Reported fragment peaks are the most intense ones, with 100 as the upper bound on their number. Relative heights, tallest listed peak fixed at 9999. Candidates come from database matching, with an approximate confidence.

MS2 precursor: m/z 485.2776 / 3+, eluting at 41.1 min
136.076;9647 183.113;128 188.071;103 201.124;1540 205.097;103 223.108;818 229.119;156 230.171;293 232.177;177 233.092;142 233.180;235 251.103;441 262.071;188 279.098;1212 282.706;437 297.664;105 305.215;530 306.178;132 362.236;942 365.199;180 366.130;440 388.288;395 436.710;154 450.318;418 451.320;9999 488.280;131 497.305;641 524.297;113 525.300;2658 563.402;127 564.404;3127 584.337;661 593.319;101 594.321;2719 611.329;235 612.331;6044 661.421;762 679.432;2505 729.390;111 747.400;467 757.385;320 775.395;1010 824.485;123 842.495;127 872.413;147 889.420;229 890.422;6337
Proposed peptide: [TMTpro]-GYSYDLK[TMTpro] - 0.99
Mods: a TMTpro tag on the N-terminus and a TMTpro tag on K7 | Error: -0.0 ppm | Explained intensity: 94% | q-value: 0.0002 | From protein: Proteasome subunit beta type-5 (Psmb5, O55234) | Position in protein: 201-207 | Precursor neutral mass: 1452.811 Da
Annotation:
136.076	imm(Y)
201.124	internal DL-CO
223.108	internal YS-CO
229.119	internal DL
233.092	internal YS-H2O
251.103	internal YS
279.098	internal YD
282.706	y2++
305.215	cleaved tag
362.236	b1
366.130	internal SYD
451.320	y1
497.305	a2
525.300	b2
564.404	y2
584.337	a3
594.321	b3-H2O
612.331	b3
661.421	y3-H2O
679.432	y3
747.400	a4
757.385	b4-H2O
775.395	b4
824.485	y4-H2O
842.495	y4
872.413	b5-H2O
890.422	b5

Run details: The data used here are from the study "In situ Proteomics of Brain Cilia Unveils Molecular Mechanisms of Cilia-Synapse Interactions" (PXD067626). Organism: Mus musculus. Peptides were generated by digestion with trypsin. The peptide ions were fragmented by HCD.